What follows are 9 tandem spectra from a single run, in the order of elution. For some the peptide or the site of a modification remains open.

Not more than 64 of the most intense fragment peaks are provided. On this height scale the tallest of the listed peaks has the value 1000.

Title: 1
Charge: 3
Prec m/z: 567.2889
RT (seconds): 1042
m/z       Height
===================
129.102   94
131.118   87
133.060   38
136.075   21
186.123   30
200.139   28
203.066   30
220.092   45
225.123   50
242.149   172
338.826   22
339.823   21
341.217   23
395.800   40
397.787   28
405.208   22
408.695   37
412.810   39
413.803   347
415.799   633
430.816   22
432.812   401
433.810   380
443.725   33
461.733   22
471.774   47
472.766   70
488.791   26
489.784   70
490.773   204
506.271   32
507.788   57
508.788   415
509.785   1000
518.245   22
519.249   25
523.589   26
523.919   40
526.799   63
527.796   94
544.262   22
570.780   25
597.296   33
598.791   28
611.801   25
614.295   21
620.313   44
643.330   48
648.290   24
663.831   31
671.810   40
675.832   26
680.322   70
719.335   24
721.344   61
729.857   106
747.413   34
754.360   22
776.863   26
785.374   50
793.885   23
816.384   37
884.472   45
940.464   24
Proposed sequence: IQVYSRHPAENGKSN
Conf.: 99%
Precursor mass error: +0.6 ppm; From protein: Beta-2-microglobulin (B2M, P61769); Residues: 27-41; Order taken from the database: S5-R6, G12-K13
Fragment ions:
242.149  b(2)
729.857  y(13)²⁺
680.322  y(12)²⁺
721.344  y(13)-NH3²⁺
785.374  y(14)-NH3²⁺
225.123  b(2)-NH3
220.092  y(2)
884.472  b(7)
671.810  y(12)-NH3²⁺
133.060  y(1)
408.695  y(8)²⁺
816.384  y(8)
747.413  b(6)
203.066  y(2)-NH3
598.791  y(11)²⁺
519.249  y(5)
648.290  y(6)
719.335  y(7)
793.885  y(14)²⁺
341.217  b(3)
405.208  y(4)
136.075  imm. Y

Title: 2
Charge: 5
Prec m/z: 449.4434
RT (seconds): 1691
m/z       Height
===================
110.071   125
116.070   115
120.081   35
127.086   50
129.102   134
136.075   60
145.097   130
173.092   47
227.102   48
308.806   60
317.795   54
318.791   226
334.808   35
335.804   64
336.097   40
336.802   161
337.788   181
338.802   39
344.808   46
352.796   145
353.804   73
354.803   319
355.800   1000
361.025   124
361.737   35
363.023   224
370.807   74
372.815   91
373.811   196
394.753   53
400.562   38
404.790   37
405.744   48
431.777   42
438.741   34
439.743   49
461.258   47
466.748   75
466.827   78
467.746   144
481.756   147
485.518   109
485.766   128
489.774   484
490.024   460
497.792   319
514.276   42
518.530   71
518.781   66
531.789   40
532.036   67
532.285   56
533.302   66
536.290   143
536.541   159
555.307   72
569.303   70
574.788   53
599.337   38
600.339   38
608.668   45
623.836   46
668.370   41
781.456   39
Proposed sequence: TADHRFLRHDGRLVARPEP
Conf.: 90%
Precursor mass error: -1.1 ppm; From protein: Fascin (FSCN1, Q16658); Residues: 190-208; Order taken from the database: T1-A2, D3-R8, G11-R12, A15-E18
Fragment ions:
497.792  y(9)²⁺
145.097  a(2)
110.071  imm. H
116.070  y(1)
555.307  y(10)²⁺
569.303  y(5)
227.102  y(2)-H2O
173.092  b(2)
623.836  y(11)²⁺
668.370  y(6)
781.456  y(7)
120.081  imm. F

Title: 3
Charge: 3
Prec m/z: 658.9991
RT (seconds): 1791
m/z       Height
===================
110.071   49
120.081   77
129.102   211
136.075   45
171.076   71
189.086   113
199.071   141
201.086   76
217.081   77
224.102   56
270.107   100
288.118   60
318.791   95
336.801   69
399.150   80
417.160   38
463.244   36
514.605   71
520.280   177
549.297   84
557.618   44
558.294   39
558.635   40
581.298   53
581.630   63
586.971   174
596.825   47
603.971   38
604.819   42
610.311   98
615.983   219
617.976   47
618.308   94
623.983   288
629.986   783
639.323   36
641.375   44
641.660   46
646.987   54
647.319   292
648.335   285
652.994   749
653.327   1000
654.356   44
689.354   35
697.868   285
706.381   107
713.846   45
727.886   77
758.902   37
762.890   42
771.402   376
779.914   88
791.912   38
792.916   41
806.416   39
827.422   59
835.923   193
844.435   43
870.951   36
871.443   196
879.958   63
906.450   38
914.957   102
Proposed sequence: ESAEFVCKRGYRLSSRS
Conf.: 90%
Precursor mass error: +0.7 ppm; From protein: Complement factor H-related protein 1 (CFHR1, Q03591); Residues: 294-310; Order taken from the database: V6-R9, G10-R12, L13-S17
Fragment ions:
653.327  precursor-NH3³⁺
652.994  precursor-H2O³⁺
771.402  y(13)-NH3²⁺
697.868  y(12)-NH3²⁺
648.335  y(11)-NH3²⁺
615.983  y(16)³⁺
871.443  y(15)-NH3²⁺
835.923  y(14)-NH3²⁺
586.971  y(15)³⁺
199.071  b(2)-H2O
189.086  a(2)
706.381  y(12)²⁺
914.957  y(16)-NH3²⁺
270.107  b(3)-H2O
779.914  y(13)²⁺
549.297  y(5)
399.150  b(4)-H2O
120.081  imm. F
217.081  b(2)
201.086  internal AE
879.958  y(15)²⁺
288.118  b(3)
596.825  y(10)-NH3²⁺
713.846  b(12)²⁺
136.075  imm. Y
844.435  y(14)²⁺
417.160  b(4)
870.951  y(15)-H2O²⁺
463.244  y(8)²⁺

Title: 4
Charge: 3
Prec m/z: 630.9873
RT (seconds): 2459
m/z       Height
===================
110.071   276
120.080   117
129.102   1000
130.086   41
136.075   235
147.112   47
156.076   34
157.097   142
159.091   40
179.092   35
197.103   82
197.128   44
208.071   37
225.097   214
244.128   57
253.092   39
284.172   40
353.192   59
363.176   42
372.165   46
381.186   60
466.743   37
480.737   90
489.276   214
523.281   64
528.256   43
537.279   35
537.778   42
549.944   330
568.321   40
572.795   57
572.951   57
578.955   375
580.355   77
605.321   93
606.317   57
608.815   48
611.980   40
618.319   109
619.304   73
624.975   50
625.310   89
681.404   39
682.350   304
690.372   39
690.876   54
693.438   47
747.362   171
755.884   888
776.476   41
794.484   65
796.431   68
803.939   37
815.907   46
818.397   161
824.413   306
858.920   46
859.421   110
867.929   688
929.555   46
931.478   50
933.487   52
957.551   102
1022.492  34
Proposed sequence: GVSHFFRELAEEKREG
Conf.: 99%
Precursor mass error: +0.9 ppm; From protein: Ferritin light chain (FTL, P02792); Residues: 47-62; Order taken from the database: R7-E8, K13-G16
Fragment ions:
129.102  a(2)
755.884  y(12)²⁺
867.929  y(14)²⁺
578.955  y(14)³⁺
549.944  y(13)³⁺
824.413  y(13)²⁺
682.350  y(11)²⁺
110.071  imm. H
225.097  internal SH
489.276  y(4)
747.362  y(6)
818.397  y(7)
157.097  b(2)
120.080  imm. F
859.421  y(14)-NH3²⁺
618.319  y(5)
480.737  b(8)²⁺
625.310  precursor-NH3³⁺
197.103  internal SH-CO
381.186  b(4)
353.192  a(4)
572.795  b(10)²⁺
244.128  b(3)
931.478  y(8)
608.815  y(10)²⁺
372.165  internal SHF
815.907  y(13)-NH3²⁺
858.920  y(14)-H2O²⁺
528.256  b(5)
537.778  b(9)²⁺+i
363.176  b(4)-H2O
611.980  y(15)³⁺
537.279  b(9)²⁺

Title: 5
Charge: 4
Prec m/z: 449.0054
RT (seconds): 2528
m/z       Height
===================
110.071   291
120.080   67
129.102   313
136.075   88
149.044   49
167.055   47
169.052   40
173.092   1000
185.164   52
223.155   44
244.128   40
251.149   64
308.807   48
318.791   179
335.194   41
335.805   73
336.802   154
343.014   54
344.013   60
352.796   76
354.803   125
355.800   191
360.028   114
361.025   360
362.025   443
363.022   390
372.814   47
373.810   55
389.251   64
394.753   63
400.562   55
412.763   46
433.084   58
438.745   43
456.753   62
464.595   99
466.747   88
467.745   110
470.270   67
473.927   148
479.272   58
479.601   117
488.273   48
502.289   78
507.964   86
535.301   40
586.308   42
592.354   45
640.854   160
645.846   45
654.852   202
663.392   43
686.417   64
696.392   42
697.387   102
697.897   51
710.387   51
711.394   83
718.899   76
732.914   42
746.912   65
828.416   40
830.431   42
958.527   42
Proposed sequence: KSGRWVMLKNVHLAPG
Conf.: 90%
Precursor mass error: -0.3 ppm; From protein: Cytoplasmic dynein 1 heavy chain 1 (DYNC1H1, Q14204); Residues: 4089-4104; Order taken from the database: K1-L8, K9-H12, P15-G16
Fragment ions:
173.092  y(2)
110.071  imm. H
479.601  b(12)³⁺
718.899  b(12)²⁺
479.272  internal KNVH
710.387  b(12)-NH3²⁺
958.527  b(8)
696.392  b(6)-H2O
535.301  b(9)-NH3²⁺
244.128  y(3)
828.416  b(7)-NH3

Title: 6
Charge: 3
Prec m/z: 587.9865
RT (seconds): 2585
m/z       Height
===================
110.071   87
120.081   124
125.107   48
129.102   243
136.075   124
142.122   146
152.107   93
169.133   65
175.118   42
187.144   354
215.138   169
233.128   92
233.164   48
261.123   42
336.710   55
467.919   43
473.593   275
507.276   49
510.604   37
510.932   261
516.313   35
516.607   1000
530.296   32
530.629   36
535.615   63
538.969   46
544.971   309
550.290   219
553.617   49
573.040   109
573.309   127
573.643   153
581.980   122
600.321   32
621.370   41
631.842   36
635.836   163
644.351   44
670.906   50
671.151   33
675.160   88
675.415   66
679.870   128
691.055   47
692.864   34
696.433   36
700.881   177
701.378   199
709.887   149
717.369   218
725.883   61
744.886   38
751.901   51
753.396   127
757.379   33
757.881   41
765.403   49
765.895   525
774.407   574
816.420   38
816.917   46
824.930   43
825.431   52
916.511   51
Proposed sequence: LTPYAQRMERVLRE
Conf.: 90%
Precursor mass error: +1.2 ppm; From protein: Apolipoprotein A-IV (APOA4, P06727); Residues: 157-170; Order taken from the database: A5-E9, V11-E14
Fragment ions:
516.607  y(12)³⁺
774.407  y(12)²⁺
765.895  y(12)-NH3²⁺
187.144  a(2)
550.290  y(13)³⁺
717.369  y(11)-NH3²⁺
215.138  b(2)
635.836  y(10)-NH3²⁺
136.075  imm. Y
581.980  precursor-H2O³⁺
725.883  y(11)²⁺
336.710  y(5)²⁺
825.431  y(13)²⁺+i
765.403  y(12)-H2O²⁺
816.917  y(13)-NH3²⁺+i
644.351  y(10)²⁺
824.930  y(13)²⁺
816.420  y(13)-NH3²⁺
516.313  y(4)
600.321  y(9)-NH3²⁺

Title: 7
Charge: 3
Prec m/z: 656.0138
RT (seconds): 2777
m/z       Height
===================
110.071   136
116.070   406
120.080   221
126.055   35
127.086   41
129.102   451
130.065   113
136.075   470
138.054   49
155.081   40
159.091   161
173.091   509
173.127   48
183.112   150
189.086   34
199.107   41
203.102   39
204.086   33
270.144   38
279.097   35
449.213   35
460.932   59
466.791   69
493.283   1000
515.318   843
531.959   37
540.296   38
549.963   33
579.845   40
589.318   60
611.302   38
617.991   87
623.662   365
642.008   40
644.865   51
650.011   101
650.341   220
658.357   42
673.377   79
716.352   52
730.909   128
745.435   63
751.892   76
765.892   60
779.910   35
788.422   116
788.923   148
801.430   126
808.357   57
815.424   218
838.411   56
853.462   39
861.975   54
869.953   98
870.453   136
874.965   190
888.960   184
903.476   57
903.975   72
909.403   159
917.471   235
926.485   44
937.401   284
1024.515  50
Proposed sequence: (-17.03)-QVYDYREKRARVVFGP
Conf.: 90%
Precursor mass error: -1.3 ppm; From protein: Major vault protein (MVP, Q14764); Residues: 469-484; Order taken from the database: Q1-R6, K8-R9, A10-F14
Fragment ions:
515.318  y(9)²⁺
173.091  y(2)
136.075  imm. Y
116.070  y(1)
937.401  b(7)
917.471  b(15)-NH3²⁺
120.080  imm. F
650.341  precursor-NH3³⁺
815.424  b(13)-NH3²⁺
888.960  b(14)-NH3²⁺
909.403  a(7)
183.112  a(2)
788.923  y(13)-NH3²⁺+i
870.453  y(14)-NH3²⁺+i
730.909  y(12)-NH3²⁺
788.422  y(13)-NH3²⁺
650.011  precursor-H2O³⁺
869.953  y(14)-NH3²⁺
745.435  y(7)
765.892  b(12)-NH3²⁺
808.357  b(6)
716.352  b(11)-NH3²⁺
155.081  y(2)-H2O
611.302  b(9)²⁺
279.097  internal YD
449.213  internal YRE

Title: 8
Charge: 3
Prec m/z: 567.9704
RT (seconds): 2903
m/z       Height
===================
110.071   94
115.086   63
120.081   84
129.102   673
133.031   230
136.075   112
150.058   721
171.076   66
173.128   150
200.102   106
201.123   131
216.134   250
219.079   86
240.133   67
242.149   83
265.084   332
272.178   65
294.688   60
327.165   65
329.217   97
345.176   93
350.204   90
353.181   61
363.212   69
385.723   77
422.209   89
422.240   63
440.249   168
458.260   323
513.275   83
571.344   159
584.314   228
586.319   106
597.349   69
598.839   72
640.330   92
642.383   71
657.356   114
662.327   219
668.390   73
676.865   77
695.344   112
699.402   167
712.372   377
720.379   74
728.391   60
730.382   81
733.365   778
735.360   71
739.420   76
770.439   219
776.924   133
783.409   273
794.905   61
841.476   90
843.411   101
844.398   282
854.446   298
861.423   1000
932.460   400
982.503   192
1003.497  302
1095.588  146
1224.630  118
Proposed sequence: LSKELQAAQARLGADM
Conf.: 99%
Precursor mass error: +0.8 ppm; From protein: Apolipoprotein E (APOE, P02649); Residues: 111-126; Order taken from the database: L12-A14
Fragment ions:
861.423  y(8)
733.365  y(7)
150.058  y(1)
932.460  y(9)
265.084  y(2)
458.260  b(4)
1003.497  y(10)
844.398  y(8)-NH3
216.134  internal SK
662.327  y(6)
770.439  b(7)
440.249  b(4)-H2O
699.402  b(6)
571.344  b(5)
173.128  a(2)
776.924  b(15)²⁺
201.123  b(2)
200.102  internal QA
843.411  y(8)-H2O
329.217  b(3)
345.176  internal SKE
350.204  b(6)²⁺
841.476  b(8)
422.209  y(8)-H2O²⁺
242.149  internal LQ
385.723  b(7)²⁺
598.839  b(11)²⁺
327.165  internal SKE-H2O
794.905  y(15)²⁺

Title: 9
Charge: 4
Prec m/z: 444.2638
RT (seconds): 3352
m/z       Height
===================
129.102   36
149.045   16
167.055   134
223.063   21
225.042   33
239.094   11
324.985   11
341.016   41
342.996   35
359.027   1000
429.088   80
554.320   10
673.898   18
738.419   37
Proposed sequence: IGKELEELRARLLPH
Conf.: 60%
Fragment ions:
738.419  y(12)²⁺
673.898  y(11)²⁺
554.320  y(14)³⁺

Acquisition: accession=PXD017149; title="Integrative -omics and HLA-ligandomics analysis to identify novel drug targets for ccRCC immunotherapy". Organism(s): Homo sapiens. Experimental condition: material: tumor tissue; clinical group: clear cell renal cell carcinoma; extract: HLA class II peptides (Tü39 and L243 immunoprecipitation). No protease digestion was performed before the peptides were measured. MS/MS on LTQ Orbitrap, fragmentation by HCD.